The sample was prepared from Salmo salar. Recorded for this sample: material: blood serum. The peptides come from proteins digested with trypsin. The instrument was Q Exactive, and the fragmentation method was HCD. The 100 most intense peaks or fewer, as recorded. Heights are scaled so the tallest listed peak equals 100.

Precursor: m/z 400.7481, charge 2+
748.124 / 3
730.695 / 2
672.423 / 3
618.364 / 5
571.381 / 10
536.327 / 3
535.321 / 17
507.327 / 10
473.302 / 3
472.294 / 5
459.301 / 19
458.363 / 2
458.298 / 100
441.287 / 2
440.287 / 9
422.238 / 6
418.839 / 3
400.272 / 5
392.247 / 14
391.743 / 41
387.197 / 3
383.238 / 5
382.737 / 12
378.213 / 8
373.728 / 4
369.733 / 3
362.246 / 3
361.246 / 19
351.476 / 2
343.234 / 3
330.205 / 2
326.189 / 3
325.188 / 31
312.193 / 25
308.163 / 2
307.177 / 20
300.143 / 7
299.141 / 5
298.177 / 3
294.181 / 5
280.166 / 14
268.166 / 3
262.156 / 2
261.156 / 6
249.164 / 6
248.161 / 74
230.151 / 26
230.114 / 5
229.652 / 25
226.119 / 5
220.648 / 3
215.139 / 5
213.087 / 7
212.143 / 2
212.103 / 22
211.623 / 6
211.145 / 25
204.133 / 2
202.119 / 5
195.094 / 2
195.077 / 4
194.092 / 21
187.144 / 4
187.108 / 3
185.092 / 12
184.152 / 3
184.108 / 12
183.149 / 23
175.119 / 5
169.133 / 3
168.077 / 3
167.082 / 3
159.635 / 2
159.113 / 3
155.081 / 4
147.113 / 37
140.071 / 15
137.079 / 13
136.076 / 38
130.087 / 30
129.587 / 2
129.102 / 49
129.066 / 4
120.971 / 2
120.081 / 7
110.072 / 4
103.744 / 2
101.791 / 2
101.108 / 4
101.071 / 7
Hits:
  QTIPLTK - 99%
Mods: none; Intensity explained: 68%; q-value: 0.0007; Order taken from the database: none
Fragment annotation:
m/z 147.113: y1+
m/z 248.161: y2+
m/z 361.246: y3+
m/z 458.298: y4+
m/z 229.652: y4++
m/z 571.381: y5+
m/z 672.423: y6+
m/z 230.114: b2+
m/z 129.102: y1-H2O+
m/z 130.087: y1-NH3+
m/z 230.151: y2-H2O+
m/z 343.234: y3-H2O+
m/z 440.287: y4-H2O+
m/z 220.648: y4-H2O++
m/z 212.103: b2-H2O+
m/z 213.087: b2-NH3+
m/z 325.188: b3-H2O+
m/z 422.238: b4-H2O+
m/z 535.321: b5-H2O+
m/z 101.071: a1+
m/z 202.119: a2+
m/z 391.743: parent-H2O++
m/z 183.149: int. IP-CO
m/z 187.144: int. TI-CO
m/z 211.145: int. IP
m/z 215.139: int. TI
m/z 294.181: int. TIP-H2O
m/z 312.193: int. TIP
m/z 101.108: imm(K)
m/z 184.152: int. IP-CO isotope
m/z 249.164: y2+ isotope
m/z 326.189: b3-H2O+ isotope
m/z 362.246: y3+ isotope
m/z 392.247: parent-H2O++ isotope
m/z 441.287: y4-H2O+ isotope
m/z 459.301: y4+ isotope
m/z 536.327: b5-H2O+ isotope